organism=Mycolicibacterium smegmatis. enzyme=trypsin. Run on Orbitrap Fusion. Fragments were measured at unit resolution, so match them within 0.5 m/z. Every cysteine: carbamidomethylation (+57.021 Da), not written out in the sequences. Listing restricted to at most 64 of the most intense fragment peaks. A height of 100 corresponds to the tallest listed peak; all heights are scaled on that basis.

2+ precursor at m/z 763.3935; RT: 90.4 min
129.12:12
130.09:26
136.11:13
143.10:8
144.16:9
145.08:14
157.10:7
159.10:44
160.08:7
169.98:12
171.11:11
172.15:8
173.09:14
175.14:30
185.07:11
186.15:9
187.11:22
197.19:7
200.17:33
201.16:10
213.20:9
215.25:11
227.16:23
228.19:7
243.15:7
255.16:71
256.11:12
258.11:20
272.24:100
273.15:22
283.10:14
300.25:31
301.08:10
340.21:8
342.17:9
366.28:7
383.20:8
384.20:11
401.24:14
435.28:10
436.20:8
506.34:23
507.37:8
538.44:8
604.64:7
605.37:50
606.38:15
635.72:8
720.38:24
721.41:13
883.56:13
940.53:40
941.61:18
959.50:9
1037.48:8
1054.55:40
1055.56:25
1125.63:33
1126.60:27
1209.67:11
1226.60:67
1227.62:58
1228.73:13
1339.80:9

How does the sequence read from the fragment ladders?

The neutral mass of the precursor (m/z 763.3935, 2+) is 1524.772 Da.

y ions in order from the C-terminus, measured from water plus a proton (19.018):
y1 175.14: +156.12 = R
y3 435.28: +260.14 = a gap consistent with E + M, or F + L/I, or L/I + M(+15.99), or P + Y
y4 506.34: +71.06 = A
y5 605.37: +99.03 = V
y6 720.38: +115.01 = D
y7 883.56: +163.18 = Y
y8 940.53: +56.97 = G
y9 1054.55: +114.02 = N
y10 1125.63: +71.08 = A
y11 1226.60: +100.97 = T
y12 1339.80: +113.20 = L/I
Subtract the last y ion from the whole peptide (MH+): 185.98 = W

b-ion ladder, read starting at the N-terminus, from a single proton (1.007):
b2 300.25: +299.24 = a gap consistent with L/I + W
b3 401.24: +100.99 = T

Reading, N- to C-terminus: WLTANGYDVA[260.14]R (unresolved stretches are given as masses). Mass does not tell L from I, so L stands for either.

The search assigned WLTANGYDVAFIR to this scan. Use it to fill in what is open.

260.14 Da is FI, whose residues add up to 260.152.
The peptide's calculated mass is 1524.773 Da.

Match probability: 99%
Interpreted peaks:
136.11: imm. Y
157.10: y1-H2O
175.14: y1
272.24: a2
300.25: b2
383.20: b3-H2O
384.20: b3-NH3
401.24: b3
435.28: y3
506.34: y4
507.37: y4 isotope
605.37: y5
606.38: y5 isotope
720.38: y6
721.41: y6 isotope
883.56: y7
940.53: y8
941.61: y8 isotope
1037.48: y9-NH3
1054.55: y9
1055.56: y9 isotope
1125.63: y10
1126.60: y10 isotope
1209.67: y11-NH3
1226.60: y11
1227.62: y11 isotope
1339.80: y12